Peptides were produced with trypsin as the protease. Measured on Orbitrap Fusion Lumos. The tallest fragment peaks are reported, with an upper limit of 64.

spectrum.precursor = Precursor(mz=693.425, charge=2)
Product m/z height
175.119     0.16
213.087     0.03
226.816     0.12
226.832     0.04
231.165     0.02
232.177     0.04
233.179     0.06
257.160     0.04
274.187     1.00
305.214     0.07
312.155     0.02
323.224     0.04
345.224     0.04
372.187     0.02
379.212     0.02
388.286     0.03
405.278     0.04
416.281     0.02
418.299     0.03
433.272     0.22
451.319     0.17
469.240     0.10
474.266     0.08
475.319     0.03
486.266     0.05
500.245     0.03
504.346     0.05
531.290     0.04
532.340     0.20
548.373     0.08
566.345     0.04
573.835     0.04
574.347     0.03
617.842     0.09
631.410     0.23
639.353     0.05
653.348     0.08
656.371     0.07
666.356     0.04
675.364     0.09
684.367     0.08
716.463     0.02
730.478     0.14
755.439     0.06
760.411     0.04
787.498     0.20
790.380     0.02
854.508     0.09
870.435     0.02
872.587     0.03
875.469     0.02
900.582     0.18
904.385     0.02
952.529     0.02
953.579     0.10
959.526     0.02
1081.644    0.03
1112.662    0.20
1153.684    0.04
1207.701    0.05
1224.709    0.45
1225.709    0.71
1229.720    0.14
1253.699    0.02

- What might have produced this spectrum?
  [TMTpro]-QVVVGLPDVR - 0.99

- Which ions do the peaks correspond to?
  274.187,y2
631.410,b3
433.272,b1
787.498,b5
1112.662,b8
532.340,b2
900.582,b6
175.119,y1
730.478,b4
953.579,y9
469.240,y4-NH3
854.508,y8
305.214,intact tag
656.371,y6
755.439,y7
486.266,y4
504.346,a2
405.278,a1
257.160,y2-NH3
872.587,a6
213.087,int. PD
312.155,int. PDV
372.187,y3-NH3

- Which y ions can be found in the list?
  y1, y2, y4, y6, y7, y8 and y9.

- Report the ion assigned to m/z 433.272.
  m/z 433.272 is identified as b1, representing the first residue (Q), charge 1+.

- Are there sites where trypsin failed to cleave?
  No missed sites.